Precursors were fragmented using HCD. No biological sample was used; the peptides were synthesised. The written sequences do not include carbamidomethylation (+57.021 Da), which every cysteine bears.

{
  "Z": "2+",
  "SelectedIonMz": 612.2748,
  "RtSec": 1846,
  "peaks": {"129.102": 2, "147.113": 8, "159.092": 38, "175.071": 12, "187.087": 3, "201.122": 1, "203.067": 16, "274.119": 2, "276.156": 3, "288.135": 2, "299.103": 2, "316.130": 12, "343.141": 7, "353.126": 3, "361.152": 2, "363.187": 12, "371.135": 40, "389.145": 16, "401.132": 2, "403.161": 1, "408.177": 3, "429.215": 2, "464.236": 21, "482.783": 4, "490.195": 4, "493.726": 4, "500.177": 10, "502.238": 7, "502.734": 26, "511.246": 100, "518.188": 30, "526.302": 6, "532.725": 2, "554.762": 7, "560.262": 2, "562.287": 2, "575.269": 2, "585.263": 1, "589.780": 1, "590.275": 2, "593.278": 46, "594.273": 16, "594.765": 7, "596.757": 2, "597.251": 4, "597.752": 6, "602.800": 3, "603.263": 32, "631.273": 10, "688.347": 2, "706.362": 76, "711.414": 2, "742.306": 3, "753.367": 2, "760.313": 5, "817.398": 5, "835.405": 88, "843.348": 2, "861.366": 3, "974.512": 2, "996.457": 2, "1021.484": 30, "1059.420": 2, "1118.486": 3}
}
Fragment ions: 147.113 = y1 | 276.156 = y2 | 363.187 = y3 | 464.236 = y4 | 593.278 = y5 | 706.362 = y6 | 835.405 = y7 | 1021.484 = y8 | 511.246 = y8^2 | 554.762 = y9^2 | 203.067 = b2 | 389.145 = b3 | 518.188 = b4 | 631.273 = b5 | 760.313 = b6 | 861.366 = b7 | 129.102 = y1-H2O | 575.269 = y5-H2O | 288.135 = y5-H2O^2 | 688.347 = y6-H2O | 817.398 = y7-H2O | 502.238 = y8-H2O^2 | 502.734 = y8-NH3^2 | 371.135 = b3-H2O | 500.177 = b4-H2O | 742.306 = b6-H2O | 843.348 = b7-H2O | 1059.420 = b9-H2O | 175.071 = a2 | 361.152 = a3 | 490.195 = a4 | 274.119 = internal SW | 316.130 = internal WE | 403.161 = internal SWE | 429.215 = internal WEL | 159.092 = W immonium
Assignment: DSWELETSEK [confident, 99%]
Chemical formula: C52H78N12O22; Calculated monoisotopic mass: 1222.5354 Da; Mass error: -0.3 ppm; Intensity explained: 84%